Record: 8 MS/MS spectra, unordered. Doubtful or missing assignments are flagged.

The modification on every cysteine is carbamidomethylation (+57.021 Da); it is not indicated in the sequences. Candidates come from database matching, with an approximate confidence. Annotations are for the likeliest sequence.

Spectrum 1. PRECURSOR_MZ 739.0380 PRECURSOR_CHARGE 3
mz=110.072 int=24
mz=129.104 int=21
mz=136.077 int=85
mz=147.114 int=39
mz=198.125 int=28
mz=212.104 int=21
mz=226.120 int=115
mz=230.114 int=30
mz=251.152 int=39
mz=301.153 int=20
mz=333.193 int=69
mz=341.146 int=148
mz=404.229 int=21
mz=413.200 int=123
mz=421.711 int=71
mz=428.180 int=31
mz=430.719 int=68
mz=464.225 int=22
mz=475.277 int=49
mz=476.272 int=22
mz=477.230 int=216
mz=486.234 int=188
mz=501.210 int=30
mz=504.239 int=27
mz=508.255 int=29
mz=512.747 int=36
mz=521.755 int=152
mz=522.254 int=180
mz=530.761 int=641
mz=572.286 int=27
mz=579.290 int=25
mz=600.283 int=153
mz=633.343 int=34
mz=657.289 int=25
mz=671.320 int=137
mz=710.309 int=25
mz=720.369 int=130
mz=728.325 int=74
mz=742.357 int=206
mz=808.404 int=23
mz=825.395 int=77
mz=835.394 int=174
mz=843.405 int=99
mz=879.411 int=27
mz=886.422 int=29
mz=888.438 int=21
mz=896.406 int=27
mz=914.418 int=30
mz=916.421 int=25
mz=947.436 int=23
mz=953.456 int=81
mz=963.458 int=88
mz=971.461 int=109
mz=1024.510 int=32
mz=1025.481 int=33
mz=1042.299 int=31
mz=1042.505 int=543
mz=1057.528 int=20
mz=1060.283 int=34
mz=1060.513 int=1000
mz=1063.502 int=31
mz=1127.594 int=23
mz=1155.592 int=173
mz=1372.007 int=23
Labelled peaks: y1 = 147.114, y2 = 333.193, y3 = 404.229, y4 = 475.277, y6 = 633.343, y7 = 720.369, y8 = 835.394, y9 = 963.458, y10 = 1060.513, y10 2+ = 530.761, y16 2+ = 808.404, b4 = 501.210, b5 = 600.283, b6 = 671.320, b7 = 742.357, b8 = 843.405, b9 = 971.461, b9 2+ = 486.234, b10 = 1042.505, b10 2+ = 521.755, b11 = 1155.592, y1-H2O = 129.104, y10-NH3 2+ = 522.254, b8-H2O = 825.395, b8-H2O 2+ = 413.200, b9-H2O = 953.456, b9-H2O 2+ = 477.230, b10-NH3 = 1025.481, b10-H2O 2+ = 512.747, a5 = 572.286, a11 = 1127.594, internal PQ-CO = 198.125, internal TQ-H2O = 212.104, internal PQ = 226.120, internal TQ = 230.114, internal ATQ = 301.153, internal PQD = 341.146, internal PQDS = 428.180, H immonium = 110.072, Y immonium = 136.077
Match: YAEHVAATQALPQDSGTAAWK, probability 99%
Explained intensity: 87%

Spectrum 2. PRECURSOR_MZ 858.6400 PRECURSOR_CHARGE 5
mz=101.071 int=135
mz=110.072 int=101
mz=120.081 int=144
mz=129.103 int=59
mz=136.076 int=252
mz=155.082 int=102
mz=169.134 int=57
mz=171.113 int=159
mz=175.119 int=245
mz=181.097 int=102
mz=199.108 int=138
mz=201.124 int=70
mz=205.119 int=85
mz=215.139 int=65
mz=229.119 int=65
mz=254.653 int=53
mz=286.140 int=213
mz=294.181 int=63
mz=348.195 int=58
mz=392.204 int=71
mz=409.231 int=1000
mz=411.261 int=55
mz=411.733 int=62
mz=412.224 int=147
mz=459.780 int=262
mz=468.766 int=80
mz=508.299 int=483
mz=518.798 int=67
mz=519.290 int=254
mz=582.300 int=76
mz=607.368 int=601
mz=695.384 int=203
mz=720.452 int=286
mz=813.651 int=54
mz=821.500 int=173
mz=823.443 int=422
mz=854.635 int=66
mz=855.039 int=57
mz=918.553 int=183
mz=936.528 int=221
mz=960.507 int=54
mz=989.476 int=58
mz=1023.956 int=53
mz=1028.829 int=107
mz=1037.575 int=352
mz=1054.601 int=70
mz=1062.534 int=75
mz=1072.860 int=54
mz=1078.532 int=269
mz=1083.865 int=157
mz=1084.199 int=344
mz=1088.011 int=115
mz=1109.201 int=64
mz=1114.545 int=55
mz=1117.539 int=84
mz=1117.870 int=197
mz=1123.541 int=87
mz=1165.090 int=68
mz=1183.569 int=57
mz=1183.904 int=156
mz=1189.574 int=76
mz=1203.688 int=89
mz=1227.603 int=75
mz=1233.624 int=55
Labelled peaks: y1 = 175.119, y3 = 409.231, y3 2+ = 205.119, y4 = 508.299, y4 2+ = 254.653, y5 = 607.368, y6 = 720.452, y7 = 821.500, y8 = 918.553, y8 2+ = 459.780, y11 = 1203.688, y29 3+ = 1083.865, y30 3+ = 1117.539, y3-NH3 = 392.204, a1 = 101.071, precursor-H2O 5+ = 855.039, internal PG = 155.082, internal GL = 171.113, internal TP-H2O = 181.097, internal TP = 199.108, internal TV = 201.124, internal LT = 215.139, internal PST = 286.140, internal PTLV = 411.261, H immonium = 110.072, F immonium = 120.081, y29 3+ isotope = 1084.199, y30 3+ isotope = 1117.870
Match: QSVGRGLQLTPGIGGM(ox)QQHFFDDEDRTVPSTPTLVVPHR, probability 90%
Explained intensity: 58%

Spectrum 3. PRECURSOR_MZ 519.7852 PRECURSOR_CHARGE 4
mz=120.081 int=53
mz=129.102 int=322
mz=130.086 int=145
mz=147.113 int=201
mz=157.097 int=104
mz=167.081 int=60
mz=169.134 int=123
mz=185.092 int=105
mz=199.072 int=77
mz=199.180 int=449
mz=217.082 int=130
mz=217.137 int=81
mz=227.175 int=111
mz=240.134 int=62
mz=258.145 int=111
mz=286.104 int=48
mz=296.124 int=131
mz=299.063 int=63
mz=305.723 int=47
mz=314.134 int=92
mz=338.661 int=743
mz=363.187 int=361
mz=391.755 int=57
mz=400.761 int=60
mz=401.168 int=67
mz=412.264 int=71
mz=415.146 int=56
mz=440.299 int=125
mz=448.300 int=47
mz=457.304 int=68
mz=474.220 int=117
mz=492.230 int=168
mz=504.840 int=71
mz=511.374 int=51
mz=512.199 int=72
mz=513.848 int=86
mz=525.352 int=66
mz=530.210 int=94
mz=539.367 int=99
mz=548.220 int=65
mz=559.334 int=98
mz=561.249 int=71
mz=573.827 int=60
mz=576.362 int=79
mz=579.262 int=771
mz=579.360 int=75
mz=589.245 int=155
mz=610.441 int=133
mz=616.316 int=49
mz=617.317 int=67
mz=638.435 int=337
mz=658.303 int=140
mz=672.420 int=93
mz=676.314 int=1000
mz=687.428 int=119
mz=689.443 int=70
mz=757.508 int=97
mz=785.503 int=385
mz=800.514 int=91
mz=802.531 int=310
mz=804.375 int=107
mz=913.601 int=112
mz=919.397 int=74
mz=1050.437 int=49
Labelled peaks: y1 = 147.113, y3 = 363.187, y4 = 492.230, y5 = 579.262, y6 = 676.314, y6 2+ = 338.661, y8 = 804.375, y9 = 919.397, y10 = 1050.437, y17 3+ = 617.317, b2 = 227.175, b4 = 440.299, b5 = 539.367, b6 = 638.435, b7 = 785.503, b8 = 913.601, b8 2+ = 457.304, b9 2+ = 513.848, b10 2+ = 579.360, y1-H2O = 129.102, y1-NH3 = 130.086, y2-H2O = 258.145, y4-H2O = 474.220, y5-H2O = 561.249, y6-H2O = 658.303, b8-H2O 2+ = 448.300, b9-H2O 2+ = 504.840, a2 = 199.180, a5 = 511.374, a6 = 610.441, a7 = 757.508, internal PS-CO = 157.097, internal PS-H2O = 167.081, internal PS = 185.092, internal SE-H2O = 199.072, internal SE = 217.082, internal PSE-H2O = 296.124, internal PSE = 314.134, internal PSES = 401.168, internal GRVV = 412.264, internal PSESE = 530.210, F immonium = 120.081
Match: LLGRVVFKLMDGAPSESEK, probability 99%
Explained intensity: 80%

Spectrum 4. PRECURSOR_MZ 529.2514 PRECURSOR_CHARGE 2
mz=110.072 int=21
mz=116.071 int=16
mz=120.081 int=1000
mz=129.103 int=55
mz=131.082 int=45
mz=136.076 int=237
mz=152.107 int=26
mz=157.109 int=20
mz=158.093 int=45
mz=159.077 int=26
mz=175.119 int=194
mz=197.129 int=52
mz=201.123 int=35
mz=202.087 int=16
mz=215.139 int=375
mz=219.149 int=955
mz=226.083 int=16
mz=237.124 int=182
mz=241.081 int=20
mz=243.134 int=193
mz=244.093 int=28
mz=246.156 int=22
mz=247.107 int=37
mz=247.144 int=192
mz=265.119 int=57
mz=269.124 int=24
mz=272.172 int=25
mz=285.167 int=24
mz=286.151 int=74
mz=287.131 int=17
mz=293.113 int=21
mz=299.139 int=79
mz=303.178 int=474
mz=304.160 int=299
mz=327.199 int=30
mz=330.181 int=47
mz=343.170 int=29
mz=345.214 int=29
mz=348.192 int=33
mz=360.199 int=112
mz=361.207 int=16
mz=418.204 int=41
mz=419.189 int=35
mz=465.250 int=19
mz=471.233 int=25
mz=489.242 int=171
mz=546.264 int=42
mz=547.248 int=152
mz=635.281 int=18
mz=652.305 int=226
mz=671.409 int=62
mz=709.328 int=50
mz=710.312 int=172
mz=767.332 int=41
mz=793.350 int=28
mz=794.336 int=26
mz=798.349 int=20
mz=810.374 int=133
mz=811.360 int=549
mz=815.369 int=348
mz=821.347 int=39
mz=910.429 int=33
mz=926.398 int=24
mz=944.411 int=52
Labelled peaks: y1 = 175.119, y2 = 303.178, y3 = 418.204, y4 = 547.248, y5 = 710.312, y6 = 811.360, y7 = 910.429, b2 = 247.144, b3 = 348.192, y1-H2O = 157.109, y1-NH3 = 158.093, y2-H2O = 285.167, y2-NH3 = 286.151, y4-H2O 2+ = 265.119, y6-H2O = 793.350, y6-NH3 = 794.336, b3-H2O = 330.181, a2 = 219.149, internal VT = 201.123, internal DQ = 244.093, internal YQ(deam) = 293.113, F immonium = 120.081, Y immonium = 136.076
Match: FVTYQ(deam)DQR, probability 98%
Explained intensity: 59%

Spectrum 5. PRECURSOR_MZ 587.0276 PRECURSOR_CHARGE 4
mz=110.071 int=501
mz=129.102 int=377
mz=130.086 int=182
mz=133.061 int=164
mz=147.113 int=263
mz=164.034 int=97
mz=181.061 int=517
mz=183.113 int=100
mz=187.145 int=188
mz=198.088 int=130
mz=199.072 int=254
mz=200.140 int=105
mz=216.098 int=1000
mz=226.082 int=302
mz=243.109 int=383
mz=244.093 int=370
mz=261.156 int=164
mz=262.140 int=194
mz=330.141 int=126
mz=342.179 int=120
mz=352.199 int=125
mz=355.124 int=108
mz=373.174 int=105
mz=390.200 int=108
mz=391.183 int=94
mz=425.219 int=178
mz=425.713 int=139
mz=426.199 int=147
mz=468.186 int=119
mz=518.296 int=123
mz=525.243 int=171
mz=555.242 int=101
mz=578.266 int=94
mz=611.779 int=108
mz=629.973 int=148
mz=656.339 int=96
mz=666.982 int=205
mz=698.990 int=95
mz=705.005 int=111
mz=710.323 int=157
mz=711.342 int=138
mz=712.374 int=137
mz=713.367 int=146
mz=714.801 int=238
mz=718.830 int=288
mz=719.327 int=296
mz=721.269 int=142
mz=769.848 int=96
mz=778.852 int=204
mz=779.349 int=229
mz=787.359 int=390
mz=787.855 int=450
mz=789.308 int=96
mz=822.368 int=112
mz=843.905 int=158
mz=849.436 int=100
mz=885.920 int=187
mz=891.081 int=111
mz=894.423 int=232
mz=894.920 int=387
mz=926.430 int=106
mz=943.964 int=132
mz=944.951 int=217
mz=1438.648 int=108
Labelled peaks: y1 = 147.113, y2 = 261.156, y3 = 390.200, y4 = 518.296, y6 = 712.374, y7 = 849.436, y7 2+ = 425.219, y12 2+ = 718.830, y13 2+ = 787.359, y13 3+ = 525.243, y14 2+ = 843.905, y15 2+ = 894.423, y16 2+ = 943.964, b2 = 216.098, b3 = 330.141, y1-H2O = 129.102, y1-NH3 = 130.086, y3-NH3 = 373.174, y12-NH3 2+ = 710.323, y13-NH3 2+ = 778.852, y15-NH3 2+ = 885.920, b2-H2O = 198.088, b2-NH3 = 199.072, b11-NH3 2+ = 611.779, internal QN = 243.109, internal NQ(deam) = 244.093, internal TIH = 352.199, internal HSQD = 468.186, H immonium = 110.071, y12 2+ isotope = 719.327, y13-NH3 2+ isotope = 779.349, y13 2+ isotope = 787.855, y15 2+ isotope = 894.920
Match: SQNQ(deam)VTIHSQDQEHGHKENK, probability 65% / SQNQVTIHSQDQ(deam)EHGHKENK, probability 20% / SQN(deam)QVTIHSQDQEHGHKENK, probability 10%
Same sequence; the site is what is uncertain.

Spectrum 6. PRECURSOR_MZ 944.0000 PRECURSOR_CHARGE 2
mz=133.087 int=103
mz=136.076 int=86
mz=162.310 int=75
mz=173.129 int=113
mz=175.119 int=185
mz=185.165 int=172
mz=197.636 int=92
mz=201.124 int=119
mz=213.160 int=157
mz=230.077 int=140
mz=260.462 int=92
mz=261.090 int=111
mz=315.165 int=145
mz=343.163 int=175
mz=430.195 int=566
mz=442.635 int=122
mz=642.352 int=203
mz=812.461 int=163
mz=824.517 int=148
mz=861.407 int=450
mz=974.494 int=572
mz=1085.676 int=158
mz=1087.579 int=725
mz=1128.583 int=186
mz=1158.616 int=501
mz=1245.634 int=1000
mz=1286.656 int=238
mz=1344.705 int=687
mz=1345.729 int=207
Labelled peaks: y1 = 175.119, y7 = 861.407, y8 = 974.494, y9 = 1087.579, y10 = 1158.616, y11 = 1245.634, y12 = 1344.705, b2 = 201.124, b3 = 315.165, b4 = 430.195, b6 = 642.352, a2 = 173.129, internal IV-CO = 185.165, internal IV = 213.160, internal ND = 230.077, internal NDI = 343.163
Match: TVNDIVSALLNAEDEKR, probability 99%
Explained intensity: 77%

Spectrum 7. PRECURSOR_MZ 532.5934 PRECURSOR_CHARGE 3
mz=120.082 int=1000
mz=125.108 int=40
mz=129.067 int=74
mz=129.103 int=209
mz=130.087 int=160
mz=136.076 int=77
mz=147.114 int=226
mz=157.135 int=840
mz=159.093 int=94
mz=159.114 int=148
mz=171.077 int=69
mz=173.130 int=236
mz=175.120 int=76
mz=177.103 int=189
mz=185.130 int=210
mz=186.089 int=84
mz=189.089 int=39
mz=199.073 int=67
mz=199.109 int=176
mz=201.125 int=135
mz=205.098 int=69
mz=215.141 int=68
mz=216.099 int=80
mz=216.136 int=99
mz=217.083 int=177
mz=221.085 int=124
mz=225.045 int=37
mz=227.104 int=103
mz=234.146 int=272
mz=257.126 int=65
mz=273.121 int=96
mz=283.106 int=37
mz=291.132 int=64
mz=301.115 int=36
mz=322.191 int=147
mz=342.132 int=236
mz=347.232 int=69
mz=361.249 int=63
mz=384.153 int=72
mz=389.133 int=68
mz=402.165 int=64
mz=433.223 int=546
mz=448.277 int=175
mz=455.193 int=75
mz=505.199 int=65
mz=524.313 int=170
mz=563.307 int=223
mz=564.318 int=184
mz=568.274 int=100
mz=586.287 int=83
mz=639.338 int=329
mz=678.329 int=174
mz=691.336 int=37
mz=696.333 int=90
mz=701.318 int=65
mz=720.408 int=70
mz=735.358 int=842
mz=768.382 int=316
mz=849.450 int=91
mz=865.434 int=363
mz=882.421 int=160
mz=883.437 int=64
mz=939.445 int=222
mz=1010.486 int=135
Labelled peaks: y1 = 147.114, y2 = 234.146, y3 = 347.232, y4 = 448.277, y5 = 563.307, y6 = 678.329, y7 = 735.358, y8 = 882.421, y9 = 939.445, y10 = 1010.486, b2 = 185.130, b6 = 586.287, y1-H2O = 129.103, y1-NH3 = 130.087, y2-H2O = 216.136, b6-H2O = 568.274, b8-H2O = 696.333, a2 = 157.135, internal AG = 129.067, internal LS-CO = 173.130, internal GF-CO = 177.103, internal GQ = 186.089, internal TD-CO = 189.089, internal TD-H2O = 199.073, internal LS = 201.125, internal GF = 205.098, internal IT = 215.141, internal TD = 217.083, internal GQA = 257.126, internal DGQ = 301.115, internal GN(deam)DT = 389.133, internal TDGQ = 402.165, F immonium = 120.082
Match: AITDGQAGFGN(deam)DTLSK, probability 99%
Explained intensity: 62%

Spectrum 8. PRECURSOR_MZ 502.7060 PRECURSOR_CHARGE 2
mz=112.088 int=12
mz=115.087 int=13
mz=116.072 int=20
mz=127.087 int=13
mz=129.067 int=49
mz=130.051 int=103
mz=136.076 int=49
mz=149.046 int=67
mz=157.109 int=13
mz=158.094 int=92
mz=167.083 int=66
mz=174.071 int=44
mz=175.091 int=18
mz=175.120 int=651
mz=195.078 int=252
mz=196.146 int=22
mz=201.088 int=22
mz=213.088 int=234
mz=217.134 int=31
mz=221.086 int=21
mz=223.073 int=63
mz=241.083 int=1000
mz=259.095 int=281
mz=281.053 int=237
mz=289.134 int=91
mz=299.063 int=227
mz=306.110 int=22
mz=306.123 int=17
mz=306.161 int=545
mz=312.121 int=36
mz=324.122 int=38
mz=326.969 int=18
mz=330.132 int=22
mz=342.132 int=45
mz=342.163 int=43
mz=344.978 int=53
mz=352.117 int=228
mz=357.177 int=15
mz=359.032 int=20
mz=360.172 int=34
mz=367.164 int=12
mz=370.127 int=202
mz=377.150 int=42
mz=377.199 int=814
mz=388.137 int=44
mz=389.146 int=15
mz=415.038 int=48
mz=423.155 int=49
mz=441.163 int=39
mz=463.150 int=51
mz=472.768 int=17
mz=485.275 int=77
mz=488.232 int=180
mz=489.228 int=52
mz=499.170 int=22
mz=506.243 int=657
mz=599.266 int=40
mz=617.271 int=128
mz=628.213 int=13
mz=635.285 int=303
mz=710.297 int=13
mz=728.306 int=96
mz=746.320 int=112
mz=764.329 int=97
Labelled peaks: y1 = 175.120, y2 = 306.161, y3 = 377.199, y4 = 506.243, y5 = 635.285, y6 = 764.329, b2 = 241.083, b3 = 370.127, b4 = 499.170, b5 = 628.213, y1-H2O = 157.109, y1-NH3 = 158.094, y2-NH3 = 289.134, y3-NH3 = 360.172, y4-H2O = 488.232, y5-H2O = 617.271, y6-H2O = 746.320, b2-H2O = 223.073, b3-H2O = 352.117, a2 = 213.088, a3 = 342.132, internal EA = 201.088, internal EE = 259.095, internal EEA-H2O = 312.121, internal EEA = 330.132, internal EEE = 388.137, R-NH3 immonium = 112.088
Match: (pyro)-QEEEEAMR, probability 99%
Explained intensity: 75%

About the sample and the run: Sample species: Homo sapiens. Digestion enzyme: trypsin. Fragmentation was carried out by HCD.